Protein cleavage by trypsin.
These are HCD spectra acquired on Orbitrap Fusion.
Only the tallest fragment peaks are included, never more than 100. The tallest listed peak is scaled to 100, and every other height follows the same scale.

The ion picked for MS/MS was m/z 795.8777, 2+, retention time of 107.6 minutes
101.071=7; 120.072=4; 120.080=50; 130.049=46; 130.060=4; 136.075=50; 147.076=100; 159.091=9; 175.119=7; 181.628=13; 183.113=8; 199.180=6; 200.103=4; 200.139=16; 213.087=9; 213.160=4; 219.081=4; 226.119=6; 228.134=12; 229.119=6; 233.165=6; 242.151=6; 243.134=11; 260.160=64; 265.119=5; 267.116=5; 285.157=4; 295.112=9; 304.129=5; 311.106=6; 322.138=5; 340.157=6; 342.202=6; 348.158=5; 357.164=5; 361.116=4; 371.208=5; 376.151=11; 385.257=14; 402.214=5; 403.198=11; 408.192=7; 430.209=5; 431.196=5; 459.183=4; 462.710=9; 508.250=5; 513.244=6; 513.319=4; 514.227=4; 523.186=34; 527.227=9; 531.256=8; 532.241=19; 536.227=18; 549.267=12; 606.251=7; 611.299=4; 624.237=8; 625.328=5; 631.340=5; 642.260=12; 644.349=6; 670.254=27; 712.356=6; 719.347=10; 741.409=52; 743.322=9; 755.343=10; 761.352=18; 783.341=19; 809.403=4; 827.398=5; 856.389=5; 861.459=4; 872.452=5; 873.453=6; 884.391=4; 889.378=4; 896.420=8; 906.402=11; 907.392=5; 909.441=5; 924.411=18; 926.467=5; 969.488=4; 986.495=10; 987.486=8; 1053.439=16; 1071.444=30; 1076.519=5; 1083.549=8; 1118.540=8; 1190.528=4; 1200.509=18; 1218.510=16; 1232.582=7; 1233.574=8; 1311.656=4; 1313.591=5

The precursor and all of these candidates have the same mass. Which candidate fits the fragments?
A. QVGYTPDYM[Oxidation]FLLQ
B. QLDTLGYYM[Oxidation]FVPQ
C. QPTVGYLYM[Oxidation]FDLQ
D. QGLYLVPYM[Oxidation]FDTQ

QVGYTPDYM[Oxidation]FLLQ, candidate A.

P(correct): 99%
Ion assignments:
| m/z | ion |
|---|---|
| 147.076 | y1 |
| 260.160 | y2 |
| 228.134 | b2 |
| 285.157 | b3 |
| 549.267 | b5 |
| 761.352 | b7 |
| 924.411 | b8 |
| 1071.444 | b9 |
| 1218.510 | b10 |
| 130.049 | y1-17 |
| 242.151 | y2-18 |
| 243.134 | y2-17 |
| 430.209 | b4-18 |
| 431.196 | b4-17 |
| 531.256 | b5-18 |
| 532.241 | b5-17 |
| 906.402 | b8-18 |
| 907.392 | b8-17 |
| 1053.439 | b9-18 |
| 1200.509 | b10-18 |
| 1313.591 | b11-18 |
| 101.071 | a1 |
| 200.139 | a2 |
| 896.420 | a8 |
| 213.087 | int. PD |
| 265.119 | int. YT |
| 267.116 | int. M[Oxidation]F-28 |
| 295.112 | int. M[Oxidation]F |
| 304.129 | int. GYT-18 |
| 311.106 | int. YM[Oxidation] |
| 322.138 | int. GYT |
| 376.151 | int. PDY |
| 408.192 | int. M[Oxidation]FL |
| 523.186 | int. PDYM[Oxidation] |
| 670.254 | int. PDYM[Oxidation]F |
| 783.341 | int. PDYM[Oxidation]FL |
| 120.080 | immonium F |
| 136.075 | immonium Y |